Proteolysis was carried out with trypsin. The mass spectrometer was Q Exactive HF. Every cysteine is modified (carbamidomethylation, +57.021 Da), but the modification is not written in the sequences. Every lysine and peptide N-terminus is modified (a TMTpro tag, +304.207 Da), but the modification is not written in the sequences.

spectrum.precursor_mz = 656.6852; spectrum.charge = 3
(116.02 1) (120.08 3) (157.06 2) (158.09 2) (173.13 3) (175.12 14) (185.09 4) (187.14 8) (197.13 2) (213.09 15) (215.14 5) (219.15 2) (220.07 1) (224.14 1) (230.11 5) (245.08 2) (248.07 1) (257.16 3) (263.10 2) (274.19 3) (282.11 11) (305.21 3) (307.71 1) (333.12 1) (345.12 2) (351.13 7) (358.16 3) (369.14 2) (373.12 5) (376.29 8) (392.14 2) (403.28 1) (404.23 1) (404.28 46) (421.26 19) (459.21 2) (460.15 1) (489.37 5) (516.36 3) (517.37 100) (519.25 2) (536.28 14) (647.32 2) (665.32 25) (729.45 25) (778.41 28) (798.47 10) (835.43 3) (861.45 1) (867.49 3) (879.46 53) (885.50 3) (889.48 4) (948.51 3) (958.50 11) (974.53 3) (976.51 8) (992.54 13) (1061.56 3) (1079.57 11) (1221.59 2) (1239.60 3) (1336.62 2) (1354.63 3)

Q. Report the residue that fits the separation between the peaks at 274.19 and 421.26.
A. The spacing of 147.07 matches phenylalanine (F), whose residue mass is 147.07.

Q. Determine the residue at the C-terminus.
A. That is arginine (R).

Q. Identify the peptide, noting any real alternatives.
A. VIPDCSLTLEDFVR
Conf.: confident
Alternatives: -

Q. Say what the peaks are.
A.
imm(F) 120.08
y1-NH3 158.09
y1 175.12
internal PD-CO 185.09
internal LT-CO 187.14
internal LT-H2O 197.13
internal PD 213.09
internal LT 215.14
internal CS-CO 220.07
internal ED 245.08
internal CS 248.07
y2-NH3 257.16
internal DF 263.10
y2 274.19
cleaved tag 305.21
internal LED 358.16
internal PDC 373.12
a1 376.29
internal EDF 392.14
y3-NH3 404.23
b1 404.28
y3 421.26
internal TLED 459.21
internal PDCS 460.15
a2 489.37
b2 517.37
y4-NH3 519.25
y4 536.28
y5-H2O 647.32
y5 665.32
b4 729.45
y6 778.41
y7-H2O 861.45
y7 879.46
b5 889.48
a6 948.51
b6-H2O 958.50
y8-H2O 974.53
b6 976.51
y8 992.54
y9-H2O 1061.56
y9 1079.57
y10-H2O 1221.59
y10 1239.60
y11-H2O 1336.62
y11 1354.63

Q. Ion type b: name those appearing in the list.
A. b1, b2, b4, b5 and b6.

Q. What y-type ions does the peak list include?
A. y1, y2, y3, y4, y5, y6, y7, y8, y9, y10 and y11.